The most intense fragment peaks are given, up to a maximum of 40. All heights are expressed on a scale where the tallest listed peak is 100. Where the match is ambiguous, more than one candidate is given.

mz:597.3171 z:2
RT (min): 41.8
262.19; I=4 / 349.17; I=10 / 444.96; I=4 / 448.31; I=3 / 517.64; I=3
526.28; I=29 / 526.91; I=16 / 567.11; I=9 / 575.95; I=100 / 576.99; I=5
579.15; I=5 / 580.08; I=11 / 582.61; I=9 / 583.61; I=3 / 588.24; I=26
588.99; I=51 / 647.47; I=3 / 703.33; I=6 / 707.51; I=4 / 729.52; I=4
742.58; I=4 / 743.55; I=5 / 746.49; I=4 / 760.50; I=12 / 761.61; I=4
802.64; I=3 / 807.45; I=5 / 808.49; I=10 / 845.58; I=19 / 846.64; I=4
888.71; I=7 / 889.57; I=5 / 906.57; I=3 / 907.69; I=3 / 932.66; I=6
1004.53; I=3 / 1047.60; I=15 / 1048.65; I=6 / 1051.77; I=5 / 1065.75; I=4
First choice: [Carbamyl]-VYQGRVVSDK (0.90)
Modifications: carbamylation on the N-terminus
Formula: C51H84N16O17
Mass error: -0.3 ppm
Bonds covered: 8 of 9
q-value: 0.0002
Order not fixed by the main ion series: G4-R5
Peak identities:
262.19 y2
349.17 y3
448.31 y4
760.50 y7
888.71 y8
444.96 y8^2+
1051.77 y9
526.28 y9^2+
647.47 b5
746.49 b6
845.58 b7
932.66 b8
1047.60 b9
742.58 y7-H2O
743.55 y7-NH3
729.52 b6-NH3
588.24 p-H2O^2+
761.61 y7 M+1
846.64 b7 M+1
1048.65 b9 M+1

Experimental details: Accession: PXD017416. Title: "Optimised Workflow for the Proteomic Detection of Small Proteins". The sample derives from Bacillus subtilis subsp. subtilis str. 168. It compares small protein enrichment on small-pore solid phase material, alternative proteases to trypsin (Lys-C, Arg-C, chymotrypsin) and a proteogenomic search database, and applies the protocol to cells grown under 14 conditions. Sample conditions: strain: 168 trp+; material: cells; extract: Lys-C digest; method: LTQ Orbitrap Elite, CID. Digestion enzyme: trypsin. Spectra were acquired by CID fragmentation. Low-resolution MS/MS; allow 0.5 m/z on fragment masses.